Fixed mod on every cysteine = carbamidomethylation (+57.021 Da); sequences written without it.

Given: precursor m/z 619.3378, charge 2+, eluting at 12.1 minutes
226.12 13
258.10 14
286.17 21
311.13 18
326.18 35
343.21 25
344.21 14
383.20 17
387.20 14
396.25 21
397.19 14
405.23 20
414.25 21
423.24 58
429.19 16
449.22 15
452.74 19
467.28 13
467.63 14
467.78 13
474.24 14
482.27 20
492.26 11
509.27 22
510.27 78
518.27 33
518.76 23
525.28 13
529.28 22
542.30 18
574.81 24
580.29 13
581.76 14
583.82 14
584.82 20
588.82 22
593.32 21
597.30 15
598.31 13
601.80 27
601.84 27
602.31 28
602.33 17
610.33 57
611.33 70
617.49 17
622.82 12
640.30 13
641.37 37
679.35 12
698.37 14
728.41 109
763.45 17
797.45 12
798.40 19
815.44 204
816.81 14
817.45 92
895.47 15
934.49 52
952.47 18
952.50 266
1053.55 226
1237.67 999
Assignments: {"1237.67": "parent", "952.50": "y9", "1053.55": "y10", "815.44": "y8", "728.41": "y7", "510.27": "b5", "423.24": "b4", "610.33": "parent-H2O 2+", "934.49": "y9-H2O", "641.37": "y6", "326.18": "y3-NH3", "518.27": "y10-H2O 2+", "343.21": "y3", "574.81": "y11-H2O 2+", "518.76": "y10-NH3 2+", "414.25": "y4", "286.17": "b3", "405.23": "b4-H2O", "798.40": "y8-NH3", "542.30": "y5", "895.47": "b9", "597.30": "b6", "583.82": "y11 2+", "525.28": "y5-NH3", "492.26": "b5-H2O"}
Potential peptides: {"ALTHSSVQAPAR": "high, 99%"}
Molecular formula: C52H88N18O17
Mass error: +2.9 ppm
Share of listed intensity explained: 75%
Backbone bonds with an ion: 9 of 11
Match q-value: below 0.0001
Neutral mass: 1236.661 Da

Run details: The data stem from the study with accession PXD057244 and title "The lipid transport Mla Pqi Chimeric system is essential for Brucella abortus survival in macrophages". Source organism: Brucella abortus. Sample details: material: cell lysate; extract: Strep-tag affinity pull-down of MpcA (MagStrep XT beads). The protein sample was treated with trypsin for digestion. Acquisition was done on timsTOF Pro.